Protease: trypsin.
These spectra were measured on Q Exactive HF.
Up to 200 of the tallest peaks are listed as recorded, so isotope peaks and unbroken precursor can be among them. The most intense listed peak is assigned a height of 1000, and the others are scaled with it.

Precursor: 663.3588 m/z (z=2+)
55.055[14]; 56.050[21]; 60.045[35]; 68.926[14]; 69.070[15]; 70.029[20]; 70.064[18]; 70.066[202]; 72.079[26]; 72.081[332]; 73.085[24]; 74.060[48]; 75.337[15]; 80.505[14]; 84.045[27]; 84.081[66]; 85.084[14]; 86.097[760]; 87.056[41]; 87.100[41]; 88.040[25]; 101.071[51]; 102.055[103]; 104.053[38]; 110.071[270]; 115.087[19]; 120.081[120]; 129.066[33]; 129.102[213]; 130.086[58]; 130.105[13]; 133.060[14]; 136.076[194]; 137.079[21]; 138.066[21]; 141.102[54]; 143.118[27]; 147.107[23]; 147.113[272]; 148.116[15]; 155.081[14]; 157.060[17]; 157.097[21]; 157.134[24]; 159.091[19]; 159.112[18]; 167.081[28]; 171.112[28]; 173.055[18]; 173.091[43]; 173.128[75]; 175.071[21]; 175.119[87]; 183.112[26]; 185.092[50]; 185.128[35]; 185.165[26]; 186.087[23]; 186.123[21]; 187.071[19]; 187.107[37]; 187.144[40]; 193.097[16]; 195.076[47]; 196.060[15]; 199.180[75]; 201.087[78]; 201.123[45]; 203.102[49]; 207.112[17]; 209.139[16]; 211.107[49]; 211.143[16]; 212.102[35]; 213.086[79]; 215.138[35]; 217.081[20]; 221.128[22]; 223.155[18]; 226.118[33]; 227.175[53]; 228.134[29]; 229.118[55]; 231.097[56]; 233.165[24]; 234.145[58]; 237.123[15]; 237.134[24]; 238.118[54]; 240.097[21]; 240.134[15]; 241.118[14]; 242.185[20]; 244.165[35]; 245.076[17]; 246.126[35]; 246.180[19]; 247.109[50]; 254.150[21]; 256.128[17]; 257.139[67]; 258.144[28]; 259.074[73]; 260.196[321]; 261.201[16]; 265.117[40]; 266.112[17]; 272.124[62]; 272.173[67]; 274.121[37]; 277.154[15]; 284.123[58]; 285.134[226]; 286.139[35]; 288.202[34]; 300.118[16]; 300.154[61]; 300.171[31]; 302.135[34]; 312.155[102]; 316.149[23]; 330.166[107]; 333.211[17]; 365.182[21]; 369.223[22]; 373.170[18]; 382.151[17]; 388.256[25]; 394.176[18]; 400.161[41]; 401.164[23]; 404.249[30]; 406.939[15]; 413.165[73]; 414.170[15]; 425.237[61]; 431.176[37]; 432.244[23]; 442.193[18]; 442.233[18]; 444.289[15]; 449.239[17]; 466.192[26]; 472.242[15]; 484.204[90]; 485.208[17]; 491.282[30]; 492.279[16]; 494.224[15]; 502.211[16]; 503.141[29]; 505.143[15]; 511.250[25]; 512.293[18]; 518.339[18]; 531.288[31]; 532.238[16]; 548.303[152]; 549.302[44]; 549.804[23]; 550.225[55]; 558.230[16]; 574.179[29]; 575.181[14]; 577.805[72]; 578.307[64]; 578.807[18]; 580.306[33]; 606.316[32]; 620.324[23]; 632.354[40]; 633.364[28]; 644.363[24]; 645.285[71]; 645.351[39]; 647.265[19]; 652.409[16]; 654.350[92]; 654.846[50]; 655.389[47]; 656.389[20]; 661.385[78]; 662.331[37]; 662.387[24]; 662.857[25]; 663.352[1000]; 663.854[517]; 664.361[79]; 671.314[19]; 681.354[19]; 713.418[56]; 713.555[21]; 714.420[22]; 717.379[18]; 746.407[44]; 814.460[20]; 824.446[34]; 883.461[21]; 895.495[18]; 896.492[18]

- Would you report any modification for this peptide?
  Yes, list acetylation on the N-terminus.

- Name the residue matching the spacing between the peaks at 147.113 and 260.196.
  They sit 113.083 apart, and that matches leucine or isoleucine (L/I) (residue mass 113.084).

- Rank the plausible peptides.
  [Acetyl]-SVTLHTNVGDIK [99%]

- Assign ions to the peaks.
  m/z 663.352: precursor 2+
m/z 86.097: imm. L/I
m/z 663.854: precursor 2+ 13C
m/z 72.081: imm. V
m/z 260.196: y2
m/z 147.113: y1
m/z 110.071: imm. H
m/z 129.102: y1-H2O
m/z 330.166: b3
m/z 102.055: a1
m/z 312.155: b3-H2O
m/z 654.350: precursor-H2O 2+
m/z 664.361: precursor 2+ 13C2
m/z 84.081: imm. K-NH3
m/z 272.124: int(VGD)
m/z 425.237: b4-H2O
m/z 130.086: y1-NH3
m/z 229.118: b2
m/z 654.846: precursor-H2O 2+ 13C
m/z 211.107: b2-H2O
m/z 74.060: imm. T
m/z 201.123: a2
m/z 746.407: y7
m/z 87.100: imm. L/I 13C
m/z 87.056: imm. N
m/z 645.351: y6
m/z 60.045: imm. S
m/z 286.139: int(GDI)
m/z 580.306: b5
m/z 88.040: imm. D
m/z 73.085: imm. V 13C
m/z 432.244: y4
m/z 883.461: y8
m/z 242.185: y2-H2O
m/z 681.354: b6
m/z 442.233: y8 2+
m/z 261.201: y2 13C
m/z 148.116: y1 13C
m/z 85.084: imm. K-NH3 13C
m/z 130.105: y1-H2O 13C

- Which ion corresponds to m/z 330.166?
  The ion b3 gives the peak at m/z 330.166; it corresponds to the first 3 residues (SVT), charge 1+.

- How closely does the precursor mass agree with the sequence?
  Against the calculated m/z of 663.3566, the error is +3.3 ppm.

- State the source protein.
  Peptidyl-prolyl cis-trans isomerase (CNAG_02492, J9VLI1), residues 2 to 13.